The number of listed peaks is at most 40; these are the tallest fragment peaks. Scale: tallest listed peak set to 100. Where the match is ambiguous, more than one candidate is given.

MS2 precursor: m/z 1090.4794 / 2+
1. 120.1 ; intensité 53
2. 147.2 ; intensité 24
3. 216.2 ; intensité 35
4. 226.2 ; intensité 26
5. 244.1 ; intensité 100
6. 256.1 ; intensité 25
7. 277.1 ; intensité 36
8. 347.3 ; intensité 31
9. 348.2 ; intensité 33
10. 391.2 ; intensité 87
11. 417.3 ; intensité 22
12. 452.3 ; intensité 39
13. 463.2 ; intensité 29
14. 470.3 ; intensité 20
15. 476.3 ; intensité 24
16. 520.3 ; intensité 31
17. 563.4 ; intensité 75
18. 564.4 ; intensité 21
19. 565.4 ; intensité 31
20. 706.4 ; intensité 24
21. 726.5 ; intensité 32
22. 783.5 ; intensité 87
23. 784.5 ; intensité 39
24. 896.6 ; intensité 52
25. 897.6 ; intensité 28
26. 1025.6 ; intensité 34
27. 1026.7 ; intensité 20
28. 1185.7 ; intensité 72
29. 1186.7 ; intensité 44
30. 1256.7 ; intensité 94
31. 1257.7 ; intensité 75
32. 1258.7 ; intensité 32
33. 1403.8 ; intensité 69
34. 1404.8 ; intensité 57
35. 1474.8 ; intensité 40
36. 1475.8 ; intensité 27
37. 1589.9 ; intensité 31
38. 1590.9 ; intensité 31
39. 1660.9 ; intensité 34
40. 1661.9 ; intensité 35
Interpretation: NEFEADAFAC[Carbamidomethyl]ELGYSESLK
Certainty: firm, 99%
Calculated mass: 2178.9416 Da
Precursor error: +1.2 ppm
Bonds covered: 16 of 18
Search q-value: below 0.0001
Taxon: Toxoplasma gondii
Observed mass: 2178.944 Da
Order not fixed by the main ion series: N1-E2, S17-L18
Matched peaks: b2 at 244.1; y11 at 1256.7; y7 at 783.5; b3 at 391.2; y5 at 563.4; y11+i at 1257.7; y10 at 1185.7; y12 at 1403.8; y12+i at 1404.8; imm(F) at 120.1; y8 at 896.6; y10+i at 1186.7; y13 at 1474.8; y7+i at 784.5; a2 at 216.2; y15+i at 1661.9; y9 at 1025.6; y15 at 1660.9; y6 at 726.5; y14 at 1589.9; b4 at 520.3; y14+i at 1590.9; y3 at 347.3; y8+i at 897.6; y13+i at 1475.8; b2-H2O at 226.2; b6 at 706.4; y4 at 476.3; y1 at 147.2; y5+i at 564.4; y9+i at 1026.7

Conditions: Source species: Toxoplasma gondii. The peptides result from digestion with trypsin. The mass spectrometer was Orbitrap Eclipse. Fragments were measured at unit resolution, so match them within 0.5 m/z.